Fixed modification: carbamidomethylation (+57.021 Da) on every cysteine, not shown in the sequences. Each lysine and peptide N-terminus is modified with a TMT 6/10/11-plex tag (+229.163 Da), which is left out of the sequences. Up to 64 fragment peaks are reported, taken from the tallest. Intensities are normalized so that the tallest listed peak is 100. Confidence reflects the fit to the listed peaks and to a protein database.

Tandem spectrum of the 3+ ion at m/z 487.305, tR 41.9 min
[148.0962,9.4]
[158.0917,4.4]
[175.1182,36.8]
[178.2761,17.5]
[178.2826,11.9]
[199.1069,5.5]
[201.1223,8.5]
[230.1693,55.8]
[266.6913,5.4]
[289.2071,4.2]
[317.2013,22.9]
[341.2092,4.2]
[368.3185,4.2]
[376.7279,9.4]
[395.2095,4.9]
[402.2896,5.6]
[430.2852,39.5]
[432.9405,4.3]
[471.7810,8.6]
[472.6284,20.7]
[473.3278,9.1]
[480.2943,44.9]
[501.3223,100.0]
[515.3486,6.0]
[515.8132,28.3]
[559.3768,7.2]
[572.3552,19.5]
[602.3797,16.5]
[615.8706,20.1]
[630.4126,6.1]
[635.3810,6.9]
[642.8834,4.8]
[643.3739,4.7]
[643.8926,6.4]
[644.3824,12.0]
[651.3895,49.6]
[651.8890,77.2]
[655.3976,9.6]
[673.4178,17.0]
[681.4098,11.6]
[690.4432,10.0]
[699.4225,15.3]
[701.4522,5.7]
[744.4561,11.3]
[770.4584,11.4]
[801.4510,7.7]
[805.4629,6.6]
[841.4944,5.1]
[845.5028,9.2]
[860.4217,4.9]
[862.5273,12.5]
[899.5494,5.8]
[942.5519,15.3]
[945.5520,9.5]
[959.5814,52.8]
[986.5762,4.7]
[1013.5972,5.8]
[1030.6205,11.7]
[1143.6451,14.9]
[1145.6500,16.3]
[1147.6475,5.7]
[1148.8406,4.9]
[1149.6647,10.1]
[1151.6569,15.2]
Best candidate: SLAPTAASKR, probability 0.99
Modifications: only the fixed ones
Elemental formula: C58[13C]8H116N16[15N]2O18
Explained intensity: 59%
Bond coverage: 9 of 9
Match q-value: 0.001
Neutral mass: 1458.893 Da
Residues whose order the peaks leave open: none
Interpreted peaks:
[148.0962,9.4] ?
[158.0917,4.4] y1-NH3+
[175.1182,36.8] y1+
[178.2761,17.5] ?
[178.2826,11.9] ?
[199.1069,5.5] int(PT)
[201.1223,8.5] ?
[230.1693,55.8] tag ion
[266.6913,5.4] y2++
[289.2071,4.2] a1+
[317.2013,22.9] b1+
[341.2092,4.2] ?
[368.3185,4.2] ?
[376.7279,9.4] ?
[395.2095,4.9] ?
[402.2896,5.6] a2+
[430.2852,39.5] b2+
[432.9405,4.3] ?
[471.7810,8.6] y7-NH3++
[472.6284,20.7] ?
[473.3278,9.1] a3+
[480.2943,44.9] y7++
[501.3223,100.0] b3+
[515.3486,6.0] y2-NH3+
[515.8132,28.3] y8++
[559.3768,7.2] ?
[572.3552,19.5] y9++
[602.3797,16.5] y3-NH3+
[615.8706,20.1] ?
[630.4126,6.1] ?
[635.3810,6.9] ?
[642.8834,4.8] ?
[643.3739,4.7] ?
[643.8926,6.4] ?
[644.3824,12.0] ?
[651.3895,49.6] ?
[651.8890,77.2] ?
[655.3976,9.6] ?
[673.4178,17.0] y4-NH3+
[681.4098,11.6] b5-H2O+
[690.4432,10.0] y4+
[699.4225,15.3] b5+
[701.4522,5.7] ?
[744.4561,11.3] y5-NH3+
[770.4584,11.4] b6+
[801.4510,7.7] ?
[805.4629,6.6] ?
[841.4944,5.1] b7+
[845.5028,9.2] y6-NH3+
[860.4217,4.9] ?
[862.5273,12.5] y6+
[899.5494,5.8] ?
[942.5519,15.3] y7-NH3+
[945.5520,9.5] ?
[959.5814,52.8] y7+
[986.5762,4.7] ?
[1013.5972,5.8] y8-NH3+
[1030.6205,11.7] y8+
[1143.6451,14.9] ?
[1145.6500,16.3] ?
[1147.6475,5.7] ?
[1148.8406,4.9] ?
[1149.6647,10.1] ?
[1151.6569,15.2] ?

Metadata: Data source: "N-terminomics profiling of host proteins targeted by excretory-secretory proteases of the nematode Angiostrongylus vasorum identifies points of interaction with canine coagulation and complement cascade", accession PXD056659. Species listed for the study: Canis lupus familiaris and Angiostrongylus vasorum. The study asks which canine blood proteins are cleaved by excretory/secretory proteins (ESP, containing proteases) of the nematode Angiostrongylus vasorum. Plasma and serum from 5 healthy dogs were incubated with ESP or PBS. N-terminal peptides were enriched by TAILS with TMT10plex labelling, so each run holds all 10 samples of one material, injected in technical triplicate. ProteoMiner enrichment, reduction/alkylation, TMT10plex N-terminal labelling, pooling, trypsin digestion, HPG-ALD polymer negative selection (TAILS), C18 cleanup; nanoLC C18 Orbitrap Fusion Lumos DDA, HCD, positive mode. Sample conditions: material: serum; health: healthy; tmt channels: Angiostrongylus vasorum ESP-treated and PBS control, 5 dogs each; extract: post-polymer N-terminal peptides (TAILS). Proteins were digested with trypsin. Instrument: Orbitrap Fusion Lumos (fragmentation by HCD).